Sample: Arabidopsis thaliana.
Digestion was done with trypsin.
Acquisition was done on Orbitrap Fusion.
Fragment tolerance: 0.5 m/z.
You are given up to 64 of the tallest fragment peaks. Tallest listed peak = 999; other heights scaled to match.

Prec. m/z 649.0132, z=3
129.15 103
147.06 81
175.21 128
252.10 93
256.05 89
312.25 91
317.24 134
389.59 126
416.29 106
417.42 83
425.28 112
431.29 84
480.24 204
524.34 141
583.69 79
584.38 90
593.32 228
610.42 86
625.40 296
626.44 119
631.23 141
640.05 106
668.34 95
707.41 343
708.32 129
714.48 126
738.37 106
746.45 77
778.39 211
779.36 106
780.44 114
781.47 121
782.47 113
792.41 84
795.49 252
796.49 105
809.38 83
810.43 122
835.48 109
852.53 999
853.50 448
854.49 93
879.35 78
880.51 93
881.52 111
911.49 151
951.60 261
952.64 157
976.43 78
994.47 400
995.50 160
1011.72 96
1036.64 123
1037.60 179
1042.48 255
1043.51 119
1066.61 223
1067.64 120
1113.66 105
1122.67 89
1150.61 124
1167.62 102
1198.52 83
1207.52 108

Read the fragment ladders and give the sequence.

A precursor at m/z 649.0132 with charge 3+ means a neutral mass of 1944.018 Da.

y ions, from the C-terminus, starting at water plus a proton (19.018):
y1 175.21: +156.19 = R
y2 312.25: +137.04 = H
y3 425.28: +113.03 = L/I
y4 524.34: +99.06 = V
y5 625.40: +101.06 = T
y6 738.37: +112.97 = L/I
y7 795.49: +57.12 = G
y8 852.53: +57.04 = G
y9 951.60: +99.07 = V
y10 1066.61: +115.01 = D
y11 1167.62: +101.01 = T
Gap between the last y ion and the whole peptide (MH+): 777.41 = a gap, not read here

The b-ion series, read from the N-terminus, with a start of 1.007 (one proton):
b2 252.10: +251.09 = tentatively H + N, order unknown
b4 480.24: +228.14 = tentatively D + L/I, or E + V, or M + P, or N + N, order unknown
b5 593.32: +113.08 = L/I
b6 707.41: +114.09 = N
b7 778.39: +70.98 = A
b8 879.35: +100.96 = T
b9 994.47: +115.12 = D
b? 1150.61: +156.14 = tentatively R, or G + V, order unknown
b? 1207.52: +56.91 = G

So far the sequence reads {251.09}{228.14}LNATDVGGLTVLHR, with masses in place of the unread parts. Each L may be isoleucine.

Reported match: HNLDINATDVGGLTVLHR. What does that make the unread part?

HN accounts for the 251.09 gap (calc. 251.102).
LD accounts for the 228.14 gap (calc. 228.111).
Total: 1944.018 Da calculated, 1944.018 Da from the precursor.

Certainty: 99%
Peak annotations: 175.21: y1, 252.10: b2, 312.25: y2, 425.28: y3, 480.24: b4, 524.34: y4, 584.38: y11 2+, 593.32: b5, 625.40: y5, 626.44: y5 iso1, 707.41: b6, 708.32: b6 iso1, 738.37: y6, 778.39: b7, 779.36: b7 iso1, 795.49: y7, 796.49: y7 iso1, 835.48: y8-NH3, 852.53: y8, 853.50: y8 iso1, 879.35: b8, 951.60: y9, 952.64: y9 iso1, 976.43: b9-H2O, 994.47: b9, 995.50: b9 iso1, 1066.61: y10, 1067.64: y10 iso1, 1150.61: b11, 1167.62: y11, 1207.52: b12